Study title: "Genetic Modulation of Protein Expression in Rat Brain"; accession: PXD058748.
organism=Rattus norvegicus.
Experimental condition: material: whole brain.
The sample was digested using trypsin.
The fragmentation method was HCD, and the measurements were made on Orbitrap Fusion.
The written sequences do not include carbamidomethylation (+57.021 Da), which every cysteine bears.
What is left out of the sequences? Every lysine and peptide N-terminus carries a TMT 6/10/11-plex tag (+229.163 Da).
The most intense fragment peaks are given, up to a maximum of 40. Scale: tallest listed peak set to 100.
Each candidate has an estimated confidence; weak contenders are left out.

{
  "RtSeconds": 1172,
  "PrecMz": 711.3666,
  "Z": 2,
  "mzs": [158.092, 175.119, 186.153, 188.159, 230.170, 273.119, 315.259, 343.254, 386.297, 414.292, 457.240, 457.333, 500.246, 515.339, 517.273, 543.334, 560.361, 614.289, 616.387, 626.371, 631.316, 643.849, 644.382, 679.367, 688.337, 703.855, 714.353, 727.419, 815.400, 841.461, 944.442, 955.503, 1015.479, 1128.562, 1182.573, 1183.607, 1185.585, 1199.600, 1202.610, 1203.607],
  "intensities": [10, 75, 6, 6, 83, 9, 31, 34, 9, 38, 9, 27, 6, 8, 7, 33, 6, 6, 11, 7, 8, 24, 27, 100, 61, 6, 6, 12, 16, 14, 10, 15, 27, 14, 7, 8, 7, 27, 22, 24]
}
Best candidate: LAETM(ox)NNIDR (confidence 0.99)
Theoretical neutral mass: 1420.7183 Da
Matched intensity: 70%
Protein's organism: Rattus norvegicus
Measured neutral mass: 1420.719 Da
Order taken from the database: N7-D9
Interpreted peaks:
* 158.092 = y1-17
* 175.119 = y1
* 230.170 = cleaved tag
* 273.119 = y2-17
* 315.259 = a1
* 343.254 = b1
* 386.297 = a2
* 414.292 = b2
* 500.246 = y4-17
* 515.339 = a3
* 517.273 = y4
* 543.334 = b3
* 614.289 = y5-17
* 616.387 = a4
* 626.371 = b4-18
* 631.316 = y5
* 644.382 = b4
* 679.367 = precursor-64(2+)
* 714.353 = y6-64
* 727.419 = b5-64
* 815.400 = y7-64
* 841.461 = b6-64
* 944.442 = y8-64
* 955.503 = b7-64
* 1015.479 = y9-64